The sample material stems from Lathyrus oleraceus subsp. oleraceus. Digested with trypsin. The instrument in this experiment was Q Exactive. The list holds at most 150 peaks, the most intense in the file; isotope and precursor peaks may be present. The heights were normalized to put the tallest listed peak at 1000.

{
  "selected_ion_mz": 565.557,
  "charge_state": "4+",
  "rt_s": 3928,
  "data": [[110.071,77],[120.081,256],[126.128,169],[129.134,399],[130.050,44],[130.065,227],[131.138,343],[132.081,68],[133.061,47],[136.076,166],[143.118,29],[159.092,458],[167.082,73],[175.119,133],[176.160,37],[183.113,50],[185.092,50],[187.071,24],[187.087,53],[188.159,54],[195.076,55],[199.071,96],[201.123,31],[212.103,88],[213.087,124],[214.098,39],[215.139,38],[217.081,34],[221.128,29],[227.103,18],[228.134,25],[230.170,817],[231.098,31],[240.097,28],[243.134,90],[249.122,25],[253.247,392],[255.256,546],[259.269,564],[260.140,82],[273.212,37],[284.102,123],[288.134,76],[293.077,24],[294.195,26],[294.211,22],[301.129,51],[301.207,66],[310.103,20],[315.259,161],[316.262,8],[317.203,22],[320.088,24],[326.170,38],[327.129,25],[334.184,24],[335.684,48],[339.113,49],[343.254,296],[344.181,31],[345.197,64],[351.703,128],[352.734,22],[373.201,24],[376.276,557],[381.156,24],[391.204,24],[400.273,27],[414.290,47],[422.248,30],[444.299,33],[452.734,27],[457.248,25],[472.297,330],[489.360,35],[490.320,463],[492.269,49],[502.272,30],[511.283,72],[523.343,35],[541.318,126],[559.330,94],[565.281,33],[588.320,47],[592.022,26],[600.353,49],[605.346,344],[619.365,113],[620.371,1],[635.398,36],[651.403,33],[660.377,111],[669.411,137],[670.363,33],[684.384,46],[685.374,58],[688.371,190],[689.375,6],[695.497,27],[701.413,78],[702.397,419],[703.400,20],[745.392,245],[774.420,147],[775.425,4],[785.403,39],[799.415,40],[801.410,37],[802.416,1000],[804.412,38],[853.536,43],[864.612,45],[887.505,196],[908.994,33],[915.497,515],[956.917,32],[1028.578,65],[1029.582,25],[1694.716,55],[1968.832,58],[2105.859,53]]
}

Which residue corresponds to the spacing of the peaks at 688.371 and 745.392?
Peak-to-peak difference 57.021; matches glycine (G), residue mass 57.021.

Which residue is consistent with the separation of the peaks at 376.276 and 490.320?
That is a gap of 114.044, so it matches asparagine (N) (residue mass 114.043).

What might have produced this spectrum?
#1 (tmt)-IESEGGLIETWNPNNK(tmt)	high

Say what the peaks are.
reporter = 126.128, reporter = 129.134, reporter = 131.138, imm W = 159.092, internal GGL = 228.134, tag ion = 230.170, a(1)+ = 315.259, a(1)+ isotope = 316.262, internal IET-H2O = 326.170, b(1)+ = 343.254, internal IET = 344.181, y(1)+ = 376.276, a(2)+ = 444.299, b(2)+ = 472.297, y(2)+ = 490.320, b(3)-H2O+ = 541.318, b(3)+ = 559.330, a(4)+ = 660.377, b(4)-H2O+ = 670.363, y(4)-NH3+ = 684.384, b(4)+ = 688.371, b(4)+ isotope = 689.375, y(4)+ = 701.413, b(5)+ = 745.392, a(6)+ = 774.420, a(6)+ isotope = 775.425, b(6)+ = 802.416, a(7)+ = 887.505, b(7)+ = 915.497, b(8)+ = 1028.578, b(8)+ isotope = 1029.582

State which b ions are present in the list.
b1, b2, b3, b4, b5, b6, b7 and b8.